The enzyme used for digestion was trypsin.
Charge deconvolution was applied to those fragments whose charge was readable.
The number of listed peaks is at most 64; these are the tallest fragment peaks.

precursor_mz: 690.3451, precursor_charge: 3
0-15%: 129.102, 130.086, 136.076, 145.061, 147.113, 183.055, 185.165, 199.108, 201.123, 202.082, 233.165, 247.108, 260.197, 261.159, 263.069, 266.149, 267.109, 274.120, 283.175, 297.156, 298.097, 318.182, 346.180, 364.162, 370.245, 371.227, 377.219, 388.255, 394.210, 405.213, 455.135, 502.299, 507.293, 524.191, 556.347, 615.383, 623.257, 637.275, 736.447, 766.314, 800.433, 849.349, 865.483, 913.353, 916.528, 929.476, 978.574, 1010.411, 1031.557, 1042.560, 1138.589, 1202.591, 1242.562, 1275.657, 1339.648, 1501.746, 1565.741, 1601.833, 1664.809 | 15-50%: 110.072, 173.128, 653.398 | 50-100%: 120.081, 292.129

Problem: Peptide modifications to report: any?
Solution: Yes, as follows: carbamidomethylation on C9 and oxidation on M12.

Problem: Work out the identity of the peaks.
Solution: 147.113 [y1 +K], 260.197 [y2 +I], 388.255 [y3 +Q], 556.347 [y5 +PA], 653.398 [y6 +P], 800.433 [y7 +M(ox)], 929.476 [y8 +E], 1042.560 [y9 +I], 1202.591 [y10 +C(cam)], 1339.648 [y11 +H], 1565.741 [y13 +PE], 1664.809 [y14 +V], 145.061 [b2 +SG], 292.129 [b3 +F], 405.213 [b4 +L], 129.102 [y1-H2O], 130.086 [y1-NH3], 370.245 [y3-H2O], 371.227 [y3-NH3], 865.483 [y8-CH4SO], 1138.589 [y10-CH4SO], 1275.657 [y11-CH4SO], 1501.746 [y13-CH4SO], 274.120 [b3-H2O], 377.219 [a4], 233.165 [int(FL-CO)], 261.159 [int(FL)], 266.149 [int(PPA)], 267.109 [int(EH)], 297.156 [int(PAQ)], 298.097 [int(HC(cam))], 318.182 [int(GFL)], 364.162 [int(PEH)], 394.210 [int(PPAQ)], 507.293 [int(PPAQI)], 524.191 [int(PEHC(cam))], 637.275 [int(PEHC(cam)I)], 766.314 [int(PEHC(cam)IE)], 110.072 [H immonium], 120.081 [F immonium]

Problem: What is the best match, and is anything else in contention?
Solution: SGFLVPEHC(cam)IEM(ox)PPAQIK
Estimated probability: 0.99
Also possible: none in contention

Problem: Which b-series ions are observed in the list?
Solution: b2, b3 and b4.